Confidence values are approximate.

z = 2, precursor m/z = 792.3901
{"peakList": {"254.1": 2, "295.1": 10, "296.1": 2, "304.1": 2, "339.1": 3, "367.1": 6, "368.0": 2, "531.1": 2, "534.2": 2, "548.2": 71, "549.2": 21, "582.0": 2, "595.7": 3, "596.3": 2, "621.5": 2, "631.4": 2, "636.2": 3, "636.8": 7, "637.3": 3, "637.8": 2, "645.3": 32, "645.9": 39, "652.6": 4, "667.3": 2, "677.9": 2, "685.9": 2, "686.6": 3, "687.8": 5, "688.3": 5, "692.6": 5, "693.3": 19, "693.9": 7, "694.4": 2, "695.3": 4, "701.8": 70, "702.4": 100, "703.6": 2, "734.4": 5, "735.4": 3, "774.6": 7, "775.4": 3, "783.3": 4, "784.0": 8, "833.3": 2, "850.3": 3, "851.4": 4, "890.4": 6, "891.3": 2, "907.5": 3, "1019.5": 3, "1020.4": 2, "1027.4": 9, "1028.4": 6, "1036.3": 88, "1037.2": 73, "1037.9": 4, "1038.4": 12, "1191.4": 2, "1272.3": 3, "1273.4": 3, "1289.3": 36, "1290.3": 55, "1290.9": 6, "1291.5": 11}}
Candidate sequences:
1. IVEGAHENGEPGVIY | confident
Molecular formula: C70H106N18O24; Monoisotopic mass: 1582.7627 Da; Error: +1.8 ppm; Matched intensity: 56%; Cleavages seen: 5 of 14; Protein match: Vitamin B12-dependent ribonucleotide reductase (nrdB2, Q9HPG8); Residues: 393-407; Protein's organism: Halobacterium salinarum; Specificity: one end was not made by the enzyme; Order taken from the database: I1-N8, P11-V13
Interpreted peaks: 295.1 (y2), 548.2 (y5), 734.4 (y7), 850.3 (b8), 907.5 (b9), 1036.3 (b10), 1289.3 (b13), 645.3 (b13++), 701.8 (b14++), 833.3 (b8-NH3), 890.4 (b9-NH3), 1019.5 (b10-NH3), 693.3 (b14-NH3++ or b14-H2O++), 783.3 (p-H2O++), 549.2 (y5 13C), 735.4 (y7 13C), 891.3 (b9-NH3 13C), 1020.4 (b10-NH3 13C), 1037.2 (b10 13C)

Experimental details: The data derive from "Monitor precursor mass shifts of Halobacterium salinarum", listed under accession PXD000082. Species in the dataset: Halobacterium salinarum and Homo sapiens. The sample: strain: NRC-1; material: gas vesicle-depleted cell lysate; medium: complex Halobacterium medium with trace metals (CM+). The proteins underwent trypsin digestion. Run on LTQ Orbitrap, fragmented with CID. Fragment tolerance: 0.5 m/z.